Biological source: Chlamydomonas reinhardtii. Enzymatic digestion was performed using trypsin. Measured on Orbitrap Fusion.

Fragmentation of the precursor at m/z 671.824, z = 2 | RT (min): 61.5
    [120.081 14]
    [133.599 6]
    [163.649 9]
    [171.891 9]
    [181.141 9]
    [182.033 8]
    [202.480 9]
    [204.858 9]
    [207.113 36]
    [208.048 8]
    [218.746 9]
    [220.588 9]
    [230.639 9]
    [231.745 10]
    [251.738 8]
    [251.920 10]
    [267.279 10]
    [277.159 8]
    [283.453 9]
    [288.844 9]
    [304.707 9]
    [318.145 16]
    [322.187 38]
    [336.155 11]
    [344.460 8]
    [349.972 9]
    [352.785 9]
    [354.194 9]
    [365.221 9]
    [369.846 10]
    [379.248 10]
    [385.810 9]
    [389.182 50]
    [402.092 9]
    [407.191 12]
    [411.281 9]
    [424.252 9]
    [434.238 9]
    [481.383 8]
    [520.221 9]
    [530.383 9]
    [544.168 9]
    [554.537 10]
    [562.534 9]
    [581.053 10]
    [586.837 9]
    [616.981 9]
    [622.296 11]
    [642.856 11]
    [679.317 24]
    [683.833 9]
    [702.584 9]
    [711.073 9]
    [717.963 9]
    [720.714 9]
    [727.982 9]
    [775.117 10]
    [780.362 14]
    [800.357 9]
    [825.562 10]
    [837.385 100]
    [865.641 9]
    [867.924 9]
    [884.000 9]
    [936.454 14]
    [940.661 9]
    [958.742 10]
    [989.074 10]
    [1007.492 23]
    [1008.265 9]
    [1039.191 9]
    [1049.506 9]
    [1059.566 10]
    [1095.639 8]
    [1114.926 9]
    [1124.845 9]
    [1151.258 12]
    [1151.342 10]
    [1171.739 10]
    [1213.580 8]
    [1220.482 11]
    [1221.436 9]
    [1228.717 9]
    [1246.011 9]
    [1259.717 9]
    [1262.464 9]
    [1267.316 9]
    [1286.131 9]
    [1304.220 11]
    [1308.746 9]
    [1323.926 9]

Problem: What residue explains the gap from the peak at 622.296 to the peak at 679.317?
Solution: It works out to 57.021, which fits glycine (G) (residue mass 57.021).

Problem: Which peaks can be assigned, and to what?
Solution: 322.19: y2 +FR, 622.30: y5 +GQD, 679.32: y6 +G, 780.36: y7 +T, 837.39: y8 +G, 936.45: y9 +V, 1007.49: y10 +A, 336.16: b3 +SFT, 407.19: b4 +A, 318.15: b3-18, 389.18: b4-18, 207.11: a2, 120.08: immonium F

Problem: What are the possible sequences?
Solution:
1. SFTAVGTGGQDFR: 99%

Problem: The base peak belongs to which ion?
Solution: At m/z 837.385 the ion is y8, which denotes the last 8 residues (GTGGQDFR), charge 1+.